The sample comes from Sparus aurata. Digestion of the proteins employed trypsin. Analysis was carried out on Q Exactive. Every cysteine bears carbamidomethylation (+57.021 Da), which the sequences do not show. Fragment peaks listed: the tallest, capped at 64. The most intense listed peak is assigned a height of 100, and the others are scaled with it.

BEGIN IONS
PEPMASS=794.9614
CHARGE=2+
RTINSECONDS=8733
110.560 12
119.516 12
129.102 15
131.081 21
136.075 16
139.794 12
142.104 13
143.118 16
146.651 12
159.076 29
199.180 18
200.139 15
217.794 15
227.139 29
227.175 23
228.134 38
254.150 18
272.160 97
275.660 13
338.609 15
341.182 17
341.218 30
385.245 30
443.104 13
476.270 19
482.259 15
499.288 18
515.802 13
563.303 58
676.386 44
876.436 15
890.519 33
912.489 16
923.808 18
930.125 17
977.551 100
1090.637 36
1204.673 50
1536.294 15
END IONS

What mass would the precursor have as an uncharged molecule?
A neutral mass of 1587.908 Da follows from (m/z − 1.00728) × 2.

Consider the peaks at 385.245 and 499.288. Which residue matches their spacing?
The spacing of 114.043 matches asparagine (N), whose residue mass is 114.043.

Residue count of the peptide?
Its length is 15 residues.

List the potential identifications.
SAIINISTLISSIEK
Estimated probability: 0.99

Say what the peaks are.
476.270 (y4), 563.303 (y5), 676.386 (y6), 890.519 (y8), 977.551 (y9), 1090.637 (y10), 1204.673 (y11), 159.076 (b2), 272.160 (b3), 385.245 (b4), 499.288 (b5), 129.102 (y1-18), 254.150 (b3-18), 482.259 (b5-17), 131.081 (a2), 199.180 (int(II-28)), 200.139 (int(IN-28)), 227.175 (int(II)), 228.134 (int(IN)), 341.218 (int(IIN))

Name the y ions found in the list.
y4, y5, y6, y8, y9, y10 and y11.

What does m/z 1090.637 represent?
The signal at m/z 1090.637 is annotated y10: the last 10 residues (ISTLISSIEK), charge 1+.